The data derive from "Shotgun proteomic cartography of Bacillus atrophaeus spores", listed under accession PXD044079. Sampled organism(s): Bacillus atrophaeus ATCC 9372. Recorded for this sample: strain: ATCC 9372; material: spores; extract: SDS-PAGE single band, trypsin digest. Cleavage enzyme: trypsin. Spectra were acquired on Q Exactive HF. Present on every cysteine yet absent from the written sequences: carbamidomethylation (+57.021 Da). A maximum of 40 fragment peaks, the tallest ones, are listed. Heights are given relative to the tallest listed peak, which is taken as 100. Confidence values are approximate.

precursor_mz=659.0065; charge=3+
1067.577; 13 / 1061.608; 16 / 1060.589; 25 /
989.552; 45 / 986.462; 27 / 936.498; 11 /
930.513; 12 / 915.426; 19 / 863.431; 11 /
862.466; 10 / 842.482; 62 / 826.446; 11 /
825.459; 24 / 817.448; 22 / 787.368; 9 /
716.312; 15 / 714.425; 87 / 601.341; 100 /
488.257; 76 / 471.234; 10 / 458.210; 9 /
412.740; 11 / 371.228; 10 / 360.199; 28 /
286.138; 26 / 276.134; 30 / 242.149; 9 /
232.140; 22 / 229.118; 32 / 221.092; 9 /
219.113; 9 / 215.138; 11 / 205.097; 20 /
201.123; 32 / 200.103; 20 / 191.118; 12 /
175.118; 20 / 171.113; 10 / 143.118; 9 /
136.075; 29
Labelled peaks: 175.118 = y1 +R, 232.140 = y2 +G, 360.199 = y3 +Q, 488.257 = y4 +Q, 601.341 = y5 +I, 714.425 = y6 +L, 842.482 = y7 +Q, 989.552 = y8 +F, 1060.589 = y9 +A, 229.118 = b2 +VE, 286.138 = b3 +G, 787.368 = b8, 915.426 = b9 +Q, 986.462 = b10 +A, 471.234 = y4-NH3, 825.459 = y7-NH3, 201.123 = a2, 143.118 = internal-GI-CO, 171.113 = internal-GI, 191.118 = internal-AF-CO, 200.103 = internal-AQ, 219.113 = internal-AF, 242.149 = internal-QL, 276.134 = internal-FQ
Top hit: VEGIEGMAQAFQLIQQGR
Conf.: high, 99%
Modifications: none; Chemical formula: C85H139N25O27S; Calculated monoisotopic mass: 1973.9993 Da; Precursor error: -0.8 ppm; Bond coverage: 12 of 17; From protein: Cystine ABC transporter (Substrate-binding lipoprotein) (BATR1942_20480, A0ABM5M4V6); Position in protein: 174-191; Taxon: Bacillus atrophaeus; Residues the ladder does not order: V1-E2, I4-A8